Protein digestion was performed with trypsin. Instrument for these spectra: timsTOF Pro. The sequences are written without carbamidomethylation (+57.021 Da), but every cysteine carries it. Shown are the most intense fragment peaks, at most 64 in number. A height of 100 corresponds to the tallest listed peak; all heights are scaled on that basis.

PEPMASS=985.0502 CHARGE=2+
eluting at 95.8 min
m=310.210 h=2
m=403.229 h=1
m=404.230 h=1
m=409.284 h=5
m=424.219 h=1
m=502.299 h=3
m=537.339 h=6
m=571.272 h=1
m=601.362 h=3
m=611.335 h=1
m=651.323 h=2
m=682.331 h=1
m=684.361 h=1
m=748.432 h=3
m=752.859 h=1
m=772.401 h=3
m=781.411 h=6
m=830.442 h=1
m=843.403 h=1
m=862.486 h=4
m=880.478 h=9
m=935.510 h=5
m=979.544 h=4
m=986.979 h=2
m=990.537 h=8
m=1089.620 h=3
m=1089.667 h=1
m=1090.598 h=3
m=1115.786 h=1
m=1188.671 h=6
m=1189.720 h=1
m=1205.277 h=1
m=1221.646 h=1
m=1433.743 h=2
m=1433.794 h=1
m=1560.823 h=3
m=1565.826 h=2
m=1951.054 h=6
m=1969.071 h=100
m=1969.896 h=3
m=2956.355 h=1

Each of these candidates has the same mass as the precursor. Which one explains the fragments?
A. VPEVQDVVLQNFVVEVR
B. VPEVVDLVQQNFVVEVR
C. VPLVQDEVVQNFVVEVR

Select C (VPLVQDEVVQNFVVEVR).

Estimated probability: 0.90
Fragment ions: 403.229 (y_3), 502.299 (y_4), 601.362 (y_5), 748.432 (y_6), 862.486 (y_7), 990.537 (y_8), 1089.620 (y_9), 1188.671 (y_10), 1560.823 (y_13), 830.442 (y_14++), 935.510 (y_16++), 310.210 (b_3), 409.284 (b_4), 537.339 (b_5), 781.411 (b_7), 880.478 (b_8), 979.544 (b_9), 1221.646 (b_11), 772.401 (y_13-NH3++), 1090.598 (b_10-NH3), 1969.071 (p)